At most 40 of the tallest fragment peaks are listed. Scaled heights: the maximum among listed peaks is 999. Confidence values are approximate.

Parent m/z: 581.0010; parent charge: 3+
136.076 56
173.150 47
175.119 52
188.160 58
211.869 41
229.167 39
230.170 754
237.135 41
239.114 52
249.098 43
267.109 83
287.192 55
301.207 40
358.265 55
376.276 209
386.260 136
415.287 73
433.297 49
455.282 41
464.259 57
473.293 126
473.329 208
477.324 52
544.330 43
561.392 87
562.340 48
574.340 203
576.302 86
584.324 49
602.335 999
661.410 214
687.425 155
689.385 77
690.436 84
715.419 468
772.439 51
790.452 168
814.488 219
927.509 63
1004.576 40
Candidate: [TMT6plex]-GVSEIVHEGK[Succinyl]K[TMT6plex], highly likely
Modified residues: a TMT 6/10/11-plex tag on the N-terminus, succinylation on K10 and a TMT 6/10/11-plex tag on K11
Intensity explained: 78%
Neutral mass: 1739.981 Da
Peak annotations:
376.276 → y(1)
661.410 → y(3)
790.452 → y(4)
927.509 → y(5)
464.259 → y(5)²⁺
287.192 → b(1)
386.260 → b(2)
473.293 → b(3)
602.335 → b(4)
715.419 → b(5)
814.488 → b(6)
772.439 → y(4)-H2O
455.282 → b(3)-H2O
584.324 → b(4)-H2O
358.265 → a(2)
574.340 → a(4)
687.425 → a(5)
237.135 → internal VH
239.114 → internal HE-CO
249.098 → internal HE-H2O
267.109 → internal HE
230.170 → whole tag

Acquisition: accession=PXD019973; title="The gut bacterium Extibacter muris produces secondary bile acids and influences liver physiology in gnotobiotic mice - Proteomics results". Biological source: Mus musculus. Sample conditions: material: liver. The digest was prepared with trypsin. What were the spectra measured on? Q Exactive HF.